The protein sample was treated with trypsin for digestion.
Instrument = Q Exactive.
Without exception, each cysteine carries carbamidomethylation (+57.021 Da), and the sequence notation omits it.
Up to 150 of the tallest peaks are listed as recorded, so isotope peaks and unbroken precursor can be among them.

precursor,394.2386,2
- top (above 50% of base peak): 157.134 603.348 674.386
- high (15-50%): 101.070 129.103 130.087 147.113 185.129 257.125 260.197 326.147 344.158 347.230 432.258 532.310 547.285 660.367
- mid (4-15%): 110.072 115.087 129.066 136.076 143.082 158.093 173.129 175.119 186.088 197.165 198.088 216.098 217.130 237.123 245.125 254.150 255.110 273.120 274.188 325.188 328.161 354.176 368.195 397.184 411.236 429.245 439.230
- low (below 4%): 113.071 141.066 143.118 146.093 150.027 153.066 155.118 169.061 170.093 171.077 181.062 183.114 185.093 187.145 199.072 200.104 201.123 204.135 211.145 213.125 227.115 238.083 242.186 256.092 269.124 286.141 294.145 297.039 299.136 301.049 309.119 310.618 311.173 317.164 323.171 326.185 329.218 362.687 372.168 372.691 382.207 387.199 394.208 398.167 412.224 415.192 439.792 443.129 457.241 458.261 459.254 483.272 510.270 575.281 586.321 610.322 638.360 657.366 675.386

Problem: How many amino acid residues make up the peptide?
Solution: It contains 8 residues.

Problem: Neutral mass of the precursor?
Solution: 786.463 Da, obtained as 2 × (m/z − 1.00728).

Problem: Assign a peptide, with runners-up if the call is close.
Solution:
- LAAGQSIK (0.99)

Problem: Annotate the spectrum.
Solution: 157.134 -> a2 | 603.348 -> y6 | 674.386 -> y7 | 129.103 -> y1-H2O | 185.129 -> b2 | 347.230 -> y3 | 532.310 -> y5 | 147.113 -> y1 | 344.158 -> AGQS internal | 260.197 -> y2 | 101.070 -> imm Q | 257.125 -> AGQ internal | 130.087 -> y1-NH3 | 273.120 -> GQS internal | 186.088 -> GQ internal | 255.110 -> GQS-H2O internal | 129.066 -> AG internal | 143.082 -> AA internal | 198.088 -> QS-H2O internal | 173.129 -> SI-CO internal | 115.087 -> AA-CO internal | 216.098 -> QS internal | 328.161 -> AAGQ internal | 158.093 -> GQ-CO internal | 201.123 -> SI internal | 458.261 -> y4-NH3 | 510.270 -> b6-H2O | 675.386 -> y7 isotope | 183.114 -> SI-H2O internal | 242.186 -> y2-H2O | 586.321 -> y6-NH3 | 200.104 -> AAG internal | 329.218 -> y3-H2O

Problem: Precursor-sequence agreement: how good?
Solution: Theoretical m/z = 394.2373, thus error = +3.4 ppm.